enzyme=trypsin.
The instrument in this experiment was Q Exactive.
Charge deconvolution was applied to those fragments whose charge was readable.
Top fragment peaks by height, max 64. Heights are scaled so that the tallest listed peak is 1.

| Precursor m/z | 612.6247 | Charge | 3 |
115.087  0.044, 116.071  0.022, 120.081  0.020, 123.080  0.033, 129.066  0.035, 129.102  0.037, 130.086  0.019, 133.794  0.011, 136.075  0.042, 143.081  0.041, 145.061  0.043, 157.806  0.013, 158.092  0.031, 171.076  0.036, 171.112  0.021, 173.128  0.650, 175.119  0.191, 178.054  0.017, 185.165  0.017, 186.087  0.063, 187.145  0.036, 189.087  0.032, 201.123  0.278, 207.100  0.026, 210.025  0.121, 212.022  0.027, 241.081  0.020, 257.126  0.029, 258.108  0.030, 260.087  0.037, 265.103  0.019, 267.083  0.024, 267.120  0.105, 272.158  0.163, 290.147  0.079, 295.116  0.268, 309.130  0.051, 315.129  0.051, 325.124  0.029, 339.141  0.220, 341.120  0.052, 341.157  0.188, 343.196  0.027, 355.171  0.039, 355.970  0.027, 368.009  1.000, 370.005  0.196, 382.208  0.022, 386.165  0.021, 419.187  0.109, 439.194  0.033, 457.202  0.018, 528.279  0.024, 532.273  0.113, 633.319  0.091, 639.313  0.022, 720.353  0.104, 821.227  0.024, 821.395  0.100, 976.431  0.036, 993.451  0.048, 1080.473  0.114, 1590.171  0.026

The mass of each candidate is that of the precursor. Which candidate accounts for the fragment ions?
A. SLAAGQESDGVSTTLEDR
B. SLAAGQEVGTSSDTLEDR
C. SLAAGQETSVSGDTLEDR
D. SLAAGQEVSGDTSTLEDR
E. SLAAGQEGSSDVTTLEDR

D. The number of matched b and y ions is 10 for A, 10 for B, 9 for C, 13 for D and 9 for E.

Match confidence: 99%
Matched peaks: 175.12 (y1+), 290.15 (y2+), 419.19 (y3+), 532.27 (y4+), 633.32 (y5+), 720.35 (y6+), 821.40 (y7+), 993.45 (y9+), 1080.47 (y10+), 201.12 (b2+), 272.16 (b3+), 343.20 (b4+), 528.28 (b6+), 158.09 (y1-NH3+), 976.43 (y9-NH3+), 382.21 (b5-H2O+), 639.31 (b7-H2O+), 173.13 (a2+), 115.09 (AA-CO internal), 129.07 (AG internal), 143.08 (AA internal), 145.06 (SG internal), 171.08 (TS-H2O internal), 186.09 (GQ internal), 189.09 (TS internal), 257.13 (AGQ internal), 258.11 (QE internal), 260.09 (SGD internal), 315.13 (GQE internal), 386.17 (AGQE internal)